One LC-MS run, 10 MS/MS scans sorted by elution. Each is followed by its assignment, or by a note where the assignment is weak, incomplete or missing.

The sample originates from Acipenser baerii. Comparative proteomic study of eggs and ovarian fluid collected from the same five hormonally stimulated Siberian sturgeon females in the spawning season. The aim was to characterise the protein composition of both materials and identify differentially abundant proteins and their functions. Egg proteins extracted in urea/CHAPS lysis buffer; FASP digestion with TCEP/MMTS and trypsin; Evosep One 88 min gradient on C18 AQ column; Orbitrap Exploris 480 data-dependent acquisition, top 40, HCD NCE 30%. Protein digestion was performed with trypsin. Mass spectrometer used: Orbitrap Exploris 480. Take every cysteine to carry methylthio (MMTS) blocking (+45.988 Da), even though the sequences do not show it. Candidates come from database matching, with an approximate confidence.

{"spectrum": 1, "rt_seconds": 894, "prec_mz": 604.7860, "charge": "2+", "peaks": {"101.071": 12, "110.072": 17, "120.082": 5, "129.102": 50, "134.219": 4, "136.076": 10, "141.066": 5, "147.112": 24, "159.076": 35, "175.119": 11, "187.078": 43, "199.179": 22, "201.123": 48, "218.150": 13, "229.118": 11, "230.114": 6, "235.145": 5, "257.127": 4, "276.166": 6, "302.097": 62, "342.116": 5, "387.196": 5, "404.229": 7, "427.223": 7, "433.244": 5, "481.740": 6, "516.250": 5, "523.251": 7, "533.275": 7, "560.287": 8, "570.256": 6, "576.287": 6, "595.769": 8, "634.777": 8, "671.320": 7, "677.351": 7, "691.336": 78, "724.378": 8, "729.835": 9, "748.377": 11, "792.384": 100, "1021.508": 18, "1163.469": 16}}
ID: DADLTSAEQTR via the M+2 peak (0.99)
Ion assignments:
- 101.071: imm Q
- 159.076: a2
- 175.119: y1
- 201.123: int(DL-CO)
- 229.118: int(DL)
- 230.114: int(QT)
- 276.166: y2
- 302.097: b3
- 387.196: y3-NH3
- 404.229: y3
- 533.275: y4
- 691.336: y6
- 792.384: y7

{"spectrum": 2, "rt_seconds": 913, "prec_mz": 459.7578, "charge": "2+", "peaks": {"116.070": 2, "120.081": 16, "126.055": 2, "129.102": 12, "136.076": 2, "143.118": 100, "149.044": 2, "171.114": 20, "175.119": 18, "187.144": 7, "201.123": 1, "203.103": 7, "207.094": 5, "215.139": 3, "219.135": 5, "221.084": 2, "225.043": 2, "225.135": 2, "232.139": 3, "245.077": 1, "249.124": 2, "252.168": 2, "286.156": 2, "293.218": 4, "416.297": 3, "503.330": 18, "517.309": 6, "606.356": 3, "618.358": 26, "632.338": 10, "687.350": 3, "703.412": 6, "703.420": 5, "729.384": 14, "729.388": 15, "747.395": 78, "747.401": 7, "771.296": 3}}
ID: GIEDSLKR via the M+1 peak (0.99)
Ion assignments:
- 143.118: a2
- 171.114: b2
- 175.119: y1
- 201.123: int(SL)
- 245.077: int(ED)
- 252.168: y4^2
- 416.297: y3
- 503.330: y4
- 618.358: y5
- 729.388: y6-H2O
- 747.401: y6

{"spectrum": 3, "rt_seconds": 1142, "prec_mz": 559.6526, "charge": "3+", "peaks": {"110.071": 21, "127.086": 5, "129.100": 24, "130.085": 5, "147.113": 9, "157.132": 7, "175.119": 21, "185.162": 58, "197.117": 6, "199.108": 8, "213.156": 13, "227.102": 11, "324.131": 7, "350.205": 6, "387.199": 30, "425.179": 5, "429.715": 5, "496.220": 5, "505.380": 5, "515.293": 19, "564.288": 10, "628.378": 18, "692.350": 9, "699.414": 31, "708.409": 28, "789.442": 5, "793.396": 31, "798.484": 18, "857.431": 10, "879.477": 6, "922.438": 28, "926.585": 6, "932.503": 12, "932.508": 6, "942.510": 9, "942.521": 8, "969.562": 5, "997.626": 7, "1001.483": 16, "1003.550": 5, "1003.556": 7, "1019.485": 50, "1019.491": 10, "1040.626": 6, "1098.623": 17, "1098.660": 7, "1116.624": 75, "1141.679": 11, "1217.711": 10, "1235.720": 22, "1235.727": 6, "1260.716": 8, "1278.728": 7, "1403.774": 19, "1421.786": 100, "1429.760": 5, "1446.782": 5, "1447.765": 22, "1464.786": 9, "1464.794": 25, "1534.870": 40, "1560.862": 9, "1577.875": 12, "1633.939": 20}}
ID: VIGEHTAK(+43.01)VALKPDR (0.65); or something unlisted (0.35)
Ion assignments:
- 110.071: imm H
- 175.119: y1
- 185.162: a2
- 324.131: int(GEH)
- 387.199: y3
- 425.179: int(GEHT)
- 515.293: y4
- 628.378: y5
- 699.414: y6
- 789.442: y14^2
- 798.484: y7
- 879.477: b8
- 1040.626: y9
- 1141.679: y10
- 1260.716: y11-H2O
- 1278.728: y11
- 1446.782: y13-H2O
- 1447.765: y13-NH3
- 1464.794: y13
- 1560.862: y14-NH3
- 1577.875: y14

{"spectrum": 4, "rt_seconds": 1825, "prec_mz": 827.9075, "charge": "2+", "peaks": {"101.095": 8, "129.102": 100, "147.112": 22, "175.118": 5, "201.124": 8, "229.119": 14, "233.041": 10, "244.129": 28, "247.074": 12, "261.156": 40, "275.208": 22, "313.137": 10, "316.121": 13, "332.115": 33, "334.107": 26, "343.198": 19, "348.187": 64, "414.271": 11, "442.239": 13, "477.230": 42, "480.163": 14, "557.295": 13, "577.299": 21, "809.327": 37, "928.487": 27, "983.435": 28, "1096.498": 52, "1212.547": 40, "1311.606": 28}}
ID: KDVVDLTDDDFDKK via the M+2 peak (0.90)
Ion assignments:
- 129.102: y1-H2O
- 147.112: y1
- 244.129: b2
- 275.208: y2
- 343.198: b3
- 557.295: b5
- 983.435: y8
- 1096.498: y9

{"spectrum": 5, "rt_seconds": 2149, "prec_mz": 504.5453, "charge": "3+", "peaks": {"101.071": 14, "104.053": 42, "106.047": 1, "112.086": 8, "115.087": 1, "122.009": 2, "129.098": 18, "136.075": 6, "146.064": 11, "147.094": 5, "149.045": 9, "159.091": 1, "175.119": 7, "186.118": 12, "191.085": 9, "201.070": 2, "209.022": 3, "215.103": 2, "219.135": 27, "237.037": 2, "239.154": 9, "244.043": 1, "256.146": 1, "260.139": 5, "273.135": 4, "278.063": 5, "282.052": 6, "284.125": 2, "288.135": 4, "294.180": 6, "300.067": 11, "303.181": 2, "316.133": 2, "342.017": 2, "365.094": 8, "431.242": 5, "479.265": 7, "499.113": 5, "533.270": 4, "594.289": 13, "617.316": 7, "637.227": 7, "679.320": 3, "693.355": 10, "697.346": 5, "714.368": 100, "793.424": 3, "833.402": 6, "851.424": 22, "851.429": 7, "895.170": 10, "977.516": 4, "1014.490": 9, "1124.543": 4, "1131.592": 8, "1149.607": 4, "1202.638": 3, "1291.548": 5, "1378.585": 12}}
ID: MSCQYHPWQQR via the M+2 peak (0.99)
Ion assignments:
- 101.071: imm Q
- 104.053: imm M
- 112.086: imm R-NH3
- 136.075: imm Y
- 159.091: imm W
- 175.119: y1
- 191.085: a2
- 201.070: b2-H2O
- 237.037: int(SC)
- 278.063: int(CQ)
- 303.181: y2
- 365.094: int(SCQ)
- 431.242: y3
- 617.316: y4
- 697.346: y5-NH3
- 714.368: y5
- 851.429: y6
- 1014.490: y7
- 1291.548: y9
- 1378.585: y10

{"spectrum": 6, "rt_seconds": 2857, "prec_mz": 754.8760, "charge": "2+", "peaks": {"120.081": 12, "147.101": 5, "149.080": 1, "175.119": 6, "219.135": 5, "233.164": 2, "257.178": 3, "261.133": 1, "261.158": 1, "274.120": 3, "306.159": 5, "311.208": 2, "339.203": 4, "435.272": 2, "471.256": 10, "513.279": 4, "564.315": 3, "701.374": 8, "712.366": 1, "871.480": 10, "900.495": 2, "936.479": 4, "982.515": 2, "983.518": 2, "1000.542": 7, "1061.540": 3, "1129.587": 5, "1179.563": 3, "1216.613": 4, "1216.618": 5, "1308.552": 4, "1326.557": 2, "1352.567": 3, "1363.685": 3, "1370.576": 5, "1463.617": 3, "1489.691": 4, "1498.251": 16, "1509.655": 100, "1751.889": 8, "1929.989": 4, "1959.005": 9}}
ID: GSFSEQGIHEFLR via the M+2 peak (0.90)
Ion assignments:
- 120.081: imm F
- 175.119: y1
- 274.120: b3-H2O
- 435.272: y3
- 564.315: y4
- 701.374: y5
- 871.480: y7
- 982.515: y8-NH3
- 983.518: y8-NH3 M+1

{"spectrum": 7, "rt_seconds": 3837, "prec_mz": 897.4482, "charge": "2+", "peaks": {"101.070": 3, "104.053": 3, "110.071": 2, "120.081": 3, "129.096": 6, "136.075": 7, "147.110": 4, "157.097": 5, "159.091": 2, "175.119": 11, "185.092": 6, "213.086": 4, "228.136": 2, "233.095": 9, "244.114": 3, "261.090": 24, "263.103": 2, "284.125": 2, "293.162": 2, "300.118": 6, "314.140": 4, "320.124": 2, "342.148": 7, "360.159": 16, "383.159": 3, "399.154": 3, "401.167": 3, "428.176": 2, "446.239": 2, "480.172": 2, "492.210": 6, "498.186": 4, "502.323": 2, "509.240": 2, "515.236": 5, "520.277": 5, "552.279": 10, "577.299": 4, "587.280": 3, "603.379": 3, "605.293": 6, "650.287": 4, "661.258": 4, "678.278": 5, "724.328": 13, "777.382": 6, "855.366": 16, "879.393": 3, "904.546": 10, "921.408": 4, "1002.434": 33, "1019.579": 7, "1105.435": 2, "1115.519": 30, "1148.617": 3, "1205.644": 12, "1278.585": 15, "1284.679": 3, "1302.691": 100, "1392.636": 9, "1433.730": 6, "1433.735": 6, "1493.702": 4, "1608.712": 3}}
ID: EMVMPGEDTSLTLTLR via the M+1 peak (0.99)
Ion assignments:
- 104.053: imm M
- 175.119: y1
- 233.095: a2
- 261.090: b2
- 284.125: int(PGE)
- 342.148: b3-H2O
- 360.159: b3
- 399.154: int(PGED)
- 603.379: y5
- 904.546: y8
- 1019.579: y9
- 1148.617: y10
- 1205.644: y11
- 1284.679: y12-H2O
- 1302.691: y12
- 1433.730: y13

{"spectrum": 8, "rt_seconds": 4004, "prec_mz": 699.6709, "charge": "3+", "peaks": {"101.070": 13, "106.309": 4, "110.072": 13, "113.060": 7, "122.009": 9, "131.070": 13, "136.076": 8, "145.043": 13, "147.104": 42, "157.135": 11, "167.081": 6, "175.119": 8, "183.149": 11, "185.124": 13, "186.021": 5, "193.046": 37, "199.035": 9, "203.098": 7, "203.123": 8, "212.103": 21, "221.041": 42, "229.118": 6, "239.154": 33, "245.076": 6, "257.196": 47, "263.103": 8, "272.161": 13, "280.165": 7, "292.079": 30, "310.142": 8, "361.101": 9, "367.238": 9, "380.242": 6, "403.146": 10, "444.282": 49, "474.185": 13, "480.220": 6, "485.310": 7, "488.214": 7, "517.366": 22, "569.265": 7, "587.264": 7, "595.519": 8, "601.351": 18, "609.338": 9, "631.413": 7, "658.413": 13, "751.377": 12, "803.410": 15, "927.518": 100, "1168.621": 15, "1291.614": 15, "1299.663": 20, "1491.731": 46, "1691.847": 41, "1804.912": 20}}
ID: ACALSIAESCKPGDTLPSLK via the M+1 peak (0.90)
Ion assignments:
- 193.046: a2
- 221.041: b2
- 272.161: int(ALS)
- 292.079: b3
- 444.282: y4
- 474.185: b5-H2O
- 587.264: b6-H2O
- 658.413: y6
- 927.518: y9
- 1291.614: y12
- 1491.731: y14
- 1691.847: y16
- 1804.912: y17

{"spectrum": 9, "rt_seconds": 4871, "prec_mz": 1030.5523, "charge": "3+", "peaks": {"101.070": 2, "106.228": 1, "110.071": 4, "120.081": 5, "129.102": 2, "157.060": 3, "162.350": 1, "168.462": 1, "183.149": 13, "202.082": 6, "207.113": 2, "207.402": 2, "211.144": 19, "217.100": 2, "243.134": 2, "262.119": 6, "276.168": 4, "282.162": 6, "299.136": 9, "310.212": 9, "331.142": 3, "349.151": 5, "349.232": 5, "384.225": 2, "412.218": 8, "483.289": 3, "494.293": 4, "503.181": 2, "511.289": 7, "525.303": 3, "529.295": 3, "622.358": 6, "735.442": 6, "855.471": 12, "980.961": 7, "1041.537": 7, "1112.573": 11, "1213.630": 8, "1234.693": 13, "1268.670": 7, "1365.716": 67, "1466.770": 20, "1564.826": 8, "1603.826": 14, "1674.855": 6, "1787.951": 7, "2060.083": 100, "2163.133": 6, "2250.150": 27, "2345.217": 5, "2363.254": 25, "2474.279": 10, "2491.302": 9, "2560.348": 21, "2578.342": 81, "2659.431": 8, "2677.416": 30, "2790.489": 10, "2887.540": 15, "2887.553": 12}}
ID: NSPLVSQLSLFDIAHTPGVAADLSHIETR via the M+1 peak (0.90)
Ion assignments:
- 101.070: imm Q
- 110.071: imm H
- 120.081: imm F
- 183.149: int(PL-CO)
- 202.082: b2
- 211.144: int(PL)
- 243.134: int(IE)
- 276.168: y2
- 299.136: b3
- 310.212: int(PLV)
- 384.225: a4
- 412.218: b4
- 511.289: b5
- 525.303: int(PLVSQ)
- 855.471: y7
- 1041.537: y9
- 1112.573: y10
- 1268.670: y12
- 1365.716: y13
- 1466.770: y14
- 1603.826: y15
- 1674.855: y16
- 1787.951: y17
- 2163.133: y20
- 2250.150: y21
- 2345.217: y22-H2O
- 2363.254: y22
- 2474.279: y23-NH3
- 2491.302: y23
- 2560.348: y24-H2O
- 2578.342: y24
- 2677.416: y25
- 2790.489: y26
- 2887.540: y27

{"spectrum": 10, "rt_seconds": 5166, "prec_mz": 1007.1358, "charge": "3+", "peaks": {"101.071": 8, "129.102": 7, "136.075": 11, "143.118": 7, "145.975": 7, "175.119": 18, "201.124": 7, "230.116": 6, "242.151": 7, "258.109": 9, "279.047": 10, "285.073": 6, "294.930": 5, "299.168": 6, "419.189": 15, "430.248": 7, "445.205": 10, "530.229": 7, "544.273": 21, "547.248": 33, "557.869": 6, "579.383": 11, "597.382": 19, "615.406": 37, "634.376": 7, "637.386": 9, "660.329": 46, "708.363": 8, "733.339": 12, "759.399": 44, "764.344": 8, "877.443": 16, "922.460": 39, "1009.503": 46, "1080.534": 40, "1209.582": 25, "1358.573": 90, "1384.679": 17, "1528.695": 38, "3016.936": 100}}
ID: TTQNVYGLQEN(+0.98)GIAGICEASYVIQEDR via the M+1 peak (0.65); or TTQNVYGLQENGIAGICEASYVIQEDR via the M+2 peak (0.20); or something unlisted (0.15)
Ion assignments, taking the likeliest candidate:
- 101.071: imm Q
- 136.075: imm Y
- 175.119: y1
- 230.116: int(TQ)
- 242.151: int(LQ)
- 258.109: int(QE)
- 279.047: int(CE)
- 419.189: y3
- 445.205: b4
- 544.273: b5
- 547.248: y4
- 660.329: y5
- 759.399: y6
- 877.443: b8
- 922.460: y7
- 1009.503: y8
- 1080.534: y9
- 1209.582: y10
- 1358.573: y11
- 1528.695: y13